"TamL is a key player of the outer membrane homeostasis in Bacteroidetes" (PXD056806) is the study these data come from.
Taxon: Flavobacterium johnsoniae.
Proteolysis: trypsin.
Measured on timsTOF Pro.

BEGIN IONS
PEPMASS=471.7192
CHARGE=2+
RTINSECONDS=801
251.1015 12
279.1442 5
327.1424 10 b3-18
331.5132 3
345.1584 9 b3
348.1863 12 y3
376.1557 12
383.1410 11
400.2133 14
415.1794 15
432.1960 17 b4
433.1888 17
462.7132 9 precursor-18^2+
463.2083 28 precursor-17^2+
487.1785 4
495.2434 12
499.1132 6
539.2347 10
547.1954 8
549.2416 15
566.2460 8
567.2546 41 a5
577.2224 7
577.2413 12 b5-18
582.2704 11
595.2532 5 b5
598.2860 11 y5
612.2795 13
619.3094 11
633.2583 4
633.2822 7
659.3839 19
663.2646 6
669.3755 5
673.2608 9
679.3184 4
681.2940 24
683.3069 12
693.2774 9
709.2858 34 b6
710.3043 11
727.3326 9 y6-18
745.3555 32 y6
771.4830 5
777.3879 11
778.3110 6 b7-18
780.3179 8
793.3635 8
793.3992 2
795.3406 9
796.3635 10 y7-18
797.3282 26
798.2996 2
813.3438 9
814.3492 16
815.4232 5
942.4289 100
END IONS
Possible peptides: {"QS(-18.01)FSYNSK": 0.90}
Mods: dehydration on S2
Formula: C42H59N11O14
Share of listed intensity explained: 33%
From protein: CarboxypepD_reg-like domain-containing protein (SAMN05444388_103111, A0A1M5KKC6)
Taxon: Flavobacterium johnsoniae
Neutral mass: 941.424 Da
Order taken from the database: Q1-S2, S7-K8